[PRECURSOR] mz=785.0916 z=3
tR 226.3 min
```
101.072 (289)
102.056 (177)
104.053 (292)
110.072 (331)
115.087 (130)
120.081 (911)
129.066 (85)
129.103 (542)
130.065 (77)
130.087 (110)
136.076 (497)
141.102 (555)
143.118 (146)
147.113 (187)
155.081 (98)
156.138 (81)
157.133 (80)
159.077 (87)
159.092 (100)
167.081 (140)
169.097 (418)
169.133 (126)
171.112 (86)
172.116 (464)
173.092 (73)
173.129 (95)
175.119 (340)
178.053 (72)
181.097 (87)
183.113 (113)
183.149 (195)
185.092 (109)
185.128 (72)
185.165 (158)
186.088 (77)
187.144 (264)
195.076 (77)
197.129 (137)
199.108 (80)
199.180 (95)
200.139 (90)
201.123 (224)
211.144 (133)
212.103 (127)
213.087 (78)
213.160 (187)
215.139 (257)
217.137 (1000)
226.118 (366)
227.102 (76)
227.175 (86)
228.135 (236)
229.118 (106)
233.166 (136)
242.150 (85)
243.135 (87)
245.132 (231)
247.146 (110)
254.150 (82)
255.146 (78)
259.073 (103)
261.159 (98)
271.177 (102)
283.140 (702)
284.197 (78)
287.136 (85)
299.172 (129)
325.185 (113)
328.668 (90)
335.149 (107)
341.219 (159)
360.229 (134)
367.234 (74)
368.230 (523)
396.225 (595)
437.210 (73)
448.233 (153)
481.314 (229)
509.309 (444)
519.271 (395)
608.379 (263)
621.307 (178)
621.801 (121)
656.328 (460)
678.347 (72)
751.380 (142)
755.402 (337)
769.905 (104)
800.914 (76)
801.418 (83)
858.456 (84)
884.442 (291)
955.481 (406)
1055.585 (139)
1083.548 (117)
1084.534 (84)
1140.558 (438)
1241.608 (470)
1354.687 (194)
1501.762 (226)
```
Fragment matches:
| m/z | ion |
|---|---|
| 175.119 | y1+ |
| 335.149 | y2+ |
| 448.233 | y3+ |
| 519.271 | y4+ |
| 656.328 | y5+ |
| 328.668 | y5++ |
| 755.402 | y6+ |
| 884.442 | y7+ |
| 955.481 | y8+ |
| 1083.548 | y9+ |
| 1140.558 | y10+ |
| 1241.608 | y11+ |
| 621.307 | y11++ |
| 1354.687 | y12+ |
| 1501.762 | y13+ |
| 751.380 | y13++ |
| 800.914 | y14++ |
| 245.132 | b2+ |
| 217.137 | a2+ |
| 186.088 | int. AGG |
| 226.118 | int. PAG |
| 228.135 | int. GGI |
| 283.140 | int. PAGG |
| 284.197 | int. GIL |
| 287.136 | int. TGQ |
| 299.172 | int. AGGI |
| 341.219 | int. GGIL |
| 360.229 | int. LVF |
| 396.225 | int. PAGGI |
| 509.309 | int. PAGGIL |
| 101.072 | Imm-Q |
| 102.056 | Imm-E |
| 104.053 | Imm-M |
| 110.072 | Imm-H |
| 120.081 | Imm-F |
| 801.418 | y14++ 13C |
Candidates, best first:
1) MLPAGGILVFLTGQAEVHALC[+57.0215]R, probability 99%
Modified residues: carbamidomethylation on C21 | Calculated monoisotopic mass: 2352.2446 Da | Matched intensity: 52% | Bonds covered: 15 of 21 | Stretches of unproven order: M1-L2, P3-L8

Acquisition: This one is from Homo sapiens. The proteins had been digested by trypsin. The method of fragmentation was HCD.